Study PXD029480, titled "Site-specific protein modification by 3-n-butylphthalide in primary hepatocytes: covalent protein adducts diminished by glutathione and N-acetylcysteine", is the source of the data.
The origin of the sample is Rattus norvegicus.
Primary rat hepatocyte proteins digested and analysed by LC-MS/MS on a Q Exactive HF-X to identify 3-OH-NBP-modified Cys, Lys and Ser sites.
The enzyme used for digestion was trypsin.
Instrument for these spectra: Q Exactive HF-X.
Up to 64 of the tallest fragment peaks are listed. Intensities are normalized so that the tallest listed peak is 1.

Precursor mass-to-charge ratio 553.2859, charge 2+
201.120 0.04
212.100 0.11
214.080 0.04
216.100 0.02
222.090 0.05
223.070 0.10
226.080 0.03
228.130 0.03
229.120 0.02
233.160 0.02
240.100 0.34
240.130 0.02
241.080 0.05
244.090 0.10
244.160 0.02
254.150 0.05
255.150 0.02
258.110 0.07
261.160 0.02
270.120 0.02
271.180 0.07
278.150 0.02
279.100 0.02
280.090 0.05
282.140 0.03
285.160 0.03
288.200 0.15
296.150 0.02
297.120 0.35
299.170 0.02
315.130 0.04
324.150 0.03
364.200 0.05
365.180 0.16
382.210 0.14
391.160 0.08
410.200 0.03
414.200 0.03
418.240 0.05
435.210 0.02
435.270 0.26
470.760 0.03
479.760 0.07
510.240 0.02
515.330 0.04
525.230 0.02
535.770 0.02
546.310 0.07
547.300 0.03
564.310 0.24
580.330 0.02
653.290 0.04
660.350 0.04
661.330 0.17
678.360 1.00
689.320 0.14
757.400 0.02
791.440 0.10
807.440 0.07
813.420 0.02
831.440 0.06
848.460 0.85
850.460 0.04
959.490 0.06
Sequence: EQGINEFLR 0.99
Modified residues: none
Error: +0.8 ppm
Backbone bonds with an ion: 6 of 8
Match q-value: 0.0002
Specificity: one end was not made by the enzyme
Stretches of unproven order: E1-Q2, L8-R9
Matched peaks:
NE-H2O internal	226.080
b2-H2O	240.100
b2-NH3	241.080
NE internal	244.090
b2	258.110
FL internal	261.160
y2-NH3	271.180
y2	288.200
b3-H2O	297.120
QGI internal	299.170
b3	315.130
NEF internal	391.160
b4-H2O	410.200
GINE internal	414.200
y3-NH3	418.240
y3	435.270
y8-H2O++	479.760
b5-NH3	525.230
y4-H2O	546.310
y4	564.310
b6-H2O	653.290
y5-H2O	660.350
y5-NH3	661.330
y5	678.360
y6	791.440
y7-NH3	831.440
y7	848.460
y8-NH3	959.490